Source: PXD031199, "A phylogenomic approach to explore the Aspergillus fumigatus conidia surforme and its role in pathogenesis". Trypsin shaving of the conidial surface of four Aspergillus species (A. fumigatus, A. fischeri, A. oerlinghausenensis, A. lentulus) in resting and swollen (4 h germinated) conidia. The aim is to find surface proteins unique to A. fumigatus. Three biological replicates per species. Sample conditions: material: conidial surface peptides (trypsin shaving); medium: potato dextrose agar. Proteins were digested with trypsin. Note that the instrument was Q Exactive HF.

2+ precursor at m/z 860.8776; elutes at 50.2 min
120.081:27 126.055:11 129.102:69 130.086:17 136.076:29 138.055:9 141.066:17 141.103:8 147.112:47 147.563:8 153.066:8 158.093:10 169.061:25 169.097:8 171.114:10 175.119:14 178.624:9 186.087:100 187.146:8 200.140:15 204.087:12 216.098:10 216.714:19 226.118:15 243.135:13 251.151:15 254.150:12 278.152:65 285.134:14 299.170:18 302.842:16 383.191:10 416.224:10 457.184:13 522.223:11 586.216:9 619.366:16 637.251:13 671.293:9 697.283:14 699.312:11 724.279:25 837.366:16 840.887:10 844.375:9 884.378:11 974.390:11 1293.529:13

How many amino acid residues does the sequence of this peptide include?
The peptide has 15 residues.

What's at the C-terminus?
That is lysine (K).

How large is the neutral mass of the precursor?
M = (m/z − 1.00728) × 2 = 1719.741 Da.

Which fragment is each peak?
y1 147.112, y2 278.152, y4 522.223, y5 637.251, y6 724.279, y7 837.366, y11 1293.529, b2 186.087, b3 299.170, b8 884.378, y1-H2O 129.102, y1-NH3 130.086, b2-NH3 169.061, a2 158.093, int(LE) 243.135, int(HL) 251.151, int(FH) 285.134, int(GDFH) 457.184, imm. F 120.081

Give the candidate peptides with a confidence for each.
ANLEGDFHLSDEDMK
Confidence in the match: near certain, 99%

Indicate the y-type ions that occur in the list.
y1, y2, y4, y5, y6, y7 and y11.

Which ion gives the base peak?
m/z 186.087 is labelled b2, which refers to the first 2 residues (AN), charge 1+.